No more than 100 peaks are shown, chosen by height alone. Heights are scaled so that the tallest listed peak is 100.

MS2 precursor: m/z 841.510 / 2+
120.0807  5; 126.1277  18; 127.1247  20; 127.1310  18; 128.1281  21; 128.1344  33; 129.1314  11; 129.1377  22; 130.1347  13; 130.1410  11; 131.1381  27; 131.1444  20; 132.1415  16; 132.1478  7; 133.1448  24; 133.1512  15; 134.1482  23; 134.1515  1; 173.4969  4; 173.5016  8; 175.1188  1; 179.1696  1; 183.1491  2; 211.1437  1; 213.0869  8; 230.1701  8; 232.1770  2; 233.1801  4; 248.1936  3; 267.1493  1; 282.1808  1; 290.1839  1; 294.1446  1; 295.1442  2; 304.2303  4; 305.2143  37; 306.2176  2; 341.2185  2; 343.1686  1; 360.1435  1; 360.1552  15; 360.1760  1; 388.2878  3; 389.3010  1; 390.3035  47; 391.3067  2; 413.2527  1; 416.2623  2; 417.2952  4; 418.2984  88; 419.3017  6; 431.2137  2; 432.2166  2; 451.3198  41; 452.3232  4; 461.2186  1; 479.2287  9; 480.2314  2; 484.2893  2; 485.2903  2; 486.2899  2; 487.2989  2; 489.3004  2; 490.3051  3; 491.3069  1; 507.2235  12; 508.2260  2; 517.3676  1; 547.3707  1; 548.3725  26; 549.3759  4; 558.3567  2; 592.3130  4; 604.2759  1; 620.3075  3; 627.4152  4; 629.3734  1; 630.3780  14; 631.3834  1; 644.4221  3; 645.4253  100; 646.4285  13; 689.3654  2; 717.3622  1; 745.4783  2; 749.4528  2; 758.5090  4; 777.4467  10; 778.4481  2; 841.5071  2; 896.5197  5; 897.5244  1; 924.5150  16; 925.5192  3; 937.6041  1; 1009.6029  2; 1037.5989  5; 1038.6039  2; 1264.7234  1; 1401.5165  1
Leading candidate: [+304.2071]-IPDFFIPPK[+304.2071] - near certain
Bond coverage: 7 of 8
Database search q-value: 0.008
Protein: C2 calcium-dependent domain containing 4C (C2cd4c, A0ABK0LDH7)
Taxon: Rattus norvegicus
Stretches of unproven order: P2-D3
Matched peaks:
645.4253  y3
418.2984  b1
390.3035  a1
451.3198  y1
305.2143  intact tag
128.1344  tag reporter
131.1381  tag reporter
548.3725  y2
133.1448  tag reporter
134.1482  tag reporter
129.1377  tag reporter
128.1281  tag reporter
131.1444  tag reporter
127.1247  tag reporter
126.1277  tag reporter
127.1310  tag reporter
924.5150  b5
132.1415  tag reporter
360.1552  internal PDF
133.1512  tag reporter
630.3780  b3
646.4285  y3 M+1
130.1347  tag reporter
507.2235  internal PDFF
129.1314  tag reporter
130.1410  tag reporter
777.4467  b4
213.0869  internal PD
132.1478  tag reporter
419.3017  b1 M+1
1037.5989  b6
896.5197  a5
120.0807  immonium F
452.3232  y1 M+1
758.5090  y4
627.4152  y3-H2O
549.3759  y2 M+1
925.5192  b5 M+1
620.3075  internal PDFFI
1009.6029  a6
391.3067  a1 M+1
295.1442  internal FF
1038.6039  b6 M+1
749.4528  a4
183.1491  internal IP-CO
508.2260  internal PDFF M+1
778.4481  b4 M+1
306.2176  intact tag M+1
841.5071  p²⁺
717.3622  internal PDFFIP
897.5244  a5 M+1
267.1493  internal FF-CO
211.1437  internal IP
1264.7234  y8
134.1515  tag reporter
631.3834  b3 M+1

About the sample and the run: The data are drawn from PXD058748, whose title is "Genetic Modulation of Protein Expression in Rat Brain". organism=Rattus norvegicus. Sample conditions: material: whole brain. Enzyme used for proteolysis: trypsin. Tandem mass spectra were obtained on Orbitrap Fusion by means of HCD fragmentation.